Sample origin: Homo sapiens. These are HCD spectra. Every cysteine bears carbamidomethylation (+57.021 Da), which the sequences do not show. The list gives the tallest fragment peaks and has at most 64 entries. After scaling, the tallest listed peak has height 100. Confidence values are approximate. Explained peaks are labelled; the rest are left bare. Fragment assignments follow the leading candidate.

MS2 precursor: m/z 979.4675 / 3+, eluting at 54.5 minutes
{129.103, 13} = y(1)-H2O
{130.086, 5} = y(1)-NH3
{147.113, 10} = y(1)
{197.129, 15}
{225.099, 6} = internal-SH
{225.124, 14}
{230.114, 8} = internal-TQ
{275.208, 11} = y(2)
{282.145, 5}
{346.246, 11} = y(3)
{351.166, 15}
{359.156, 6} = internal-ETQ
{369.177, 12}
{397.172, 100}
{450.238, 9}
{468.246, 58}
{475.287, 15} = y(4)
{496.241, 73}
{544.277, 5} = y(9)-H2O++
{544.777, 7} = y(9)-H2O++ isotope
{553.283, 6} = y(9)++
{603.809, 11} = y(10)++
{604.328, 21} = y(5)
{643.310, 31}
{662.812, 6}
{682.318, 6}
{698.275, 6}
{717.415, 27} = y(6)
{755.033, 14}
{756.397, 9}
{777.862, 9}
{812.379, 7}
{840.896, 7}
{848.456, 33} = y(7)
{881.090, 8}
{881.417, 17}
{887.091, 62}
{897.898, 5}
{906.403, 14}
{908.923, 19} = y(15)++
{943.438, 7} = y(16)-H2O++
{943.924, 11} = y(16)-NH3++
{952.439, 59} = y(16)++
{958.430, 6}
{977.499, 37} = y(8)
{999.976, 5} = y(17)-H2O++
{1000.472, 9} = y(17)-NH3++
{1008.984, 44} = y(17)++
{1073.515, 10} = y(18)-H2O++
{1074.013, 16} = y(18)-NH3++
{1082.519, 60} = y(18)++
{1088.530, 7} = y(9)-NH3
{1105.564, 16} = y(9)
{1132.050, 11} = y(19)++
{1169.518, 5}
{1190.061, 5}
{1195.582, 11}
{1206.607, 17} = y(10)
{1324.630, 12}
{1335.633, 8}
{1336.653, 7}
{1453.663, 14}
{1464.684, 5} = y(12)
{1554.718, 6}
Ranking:
* PYQIGDVFISHSQEETQEMLEEAKK: 95%
Elemental formula: C128H198N32O45S
Calculated monoisotopic mass: 2935.3910 Da
Precursor mass error: -3.5 ppm
Intensity explained: 48%
From protein: Prefoldin subunit 4 (PFDN4, Q9NQP4)
Precursor neutral mass: 2935.381 Da